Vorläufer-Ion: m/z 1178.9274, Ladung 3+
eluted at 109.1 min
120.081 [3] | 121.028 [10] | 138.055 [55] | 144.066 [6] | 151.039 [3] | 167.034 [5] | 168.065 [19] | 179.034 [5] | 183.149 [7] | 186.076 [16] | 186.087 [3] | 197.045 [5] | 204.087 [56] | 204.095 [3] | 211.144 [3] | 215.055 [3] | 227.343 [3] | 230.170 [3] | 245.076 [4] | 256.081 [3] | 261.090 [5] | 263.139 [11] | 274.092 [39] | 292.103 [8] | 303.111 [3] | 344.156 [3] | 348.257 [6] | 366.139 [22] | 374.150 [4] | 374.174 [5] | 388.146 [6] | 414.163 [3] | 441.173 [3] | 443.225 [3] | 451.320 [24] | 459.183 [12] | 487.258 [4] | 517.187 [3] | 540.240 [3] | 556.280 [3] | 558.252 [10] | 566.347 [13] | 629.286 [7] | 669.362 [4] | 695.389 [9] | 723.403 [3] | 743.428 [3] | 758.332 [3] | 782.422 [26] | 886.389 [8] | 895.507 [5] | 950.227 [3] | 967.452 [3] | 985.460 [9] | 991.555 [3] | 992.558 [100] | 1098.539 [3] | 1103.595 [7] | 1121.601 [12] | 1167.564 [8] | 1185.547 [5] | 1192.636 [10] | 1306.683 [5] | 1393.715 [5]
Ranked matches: {"DSGGAAVAEQVLSIMEIILDESNAEPLSEDK(tmtpro)": 0.99}
Modifications: a TMTpro tag on K31 | Calculated mass: 3533.7619 Da | Share of listed intensity explained: 50% | Cleavages seen: 18 of 30 | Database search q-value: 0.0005 | Organism: Rattus norvegicus | Measured neutral mass: 3533.760 Da
Identified fragments: 183.149 [PL-CO internal], 186.087 [NA internal], 211.144 [PL internal], 245.076 [DE internal], 261.090 [ME internal], 374.174 [IME internal], 388.146 [b_5], 441.173 [b_6-H2O], 451.320 [y_1], 459.183 [b_6], 487.258 [IMEI internal], 540.240 [b_7-H2O], 558.252 [b_7], 566.347 [y_2], 629.286 [b_8], 695.389 [y_3], 758.332 [b_9], 782.422 [y_4], 886.389 [b_10], 895.507 [y_5], 967.452 [b_11-H2O], 985.460 [b_11], 992.558 [y_6], 1098.539 [b_12], 1103.595 [y_7-H2O], 1121.601 [y_7], 1167.564 [b_13-H2O], 1192.636 [y_8], 1306.683 [y_9], 1393.715 [y_10]

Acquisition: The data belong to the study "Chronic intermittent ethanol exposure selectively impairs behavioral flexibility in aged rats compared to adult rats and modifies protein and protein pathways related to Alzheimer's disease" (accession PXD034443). The sample analysed here came from Rattus norvegicus. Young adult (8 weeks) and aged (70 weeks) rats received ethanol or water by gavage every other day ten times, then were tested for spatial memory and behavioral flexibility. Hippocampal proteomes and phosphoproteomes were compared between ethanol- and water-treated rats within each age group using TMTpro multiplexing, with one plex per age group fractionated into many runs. Sample details: material: hippocampus; time: young adult (8 weeks old at start); tmt mix: ethanol gavage and water gavage rats; fraction: 20. Digestion protease: trypsin. Spectra were acquired on Q Exactive HF.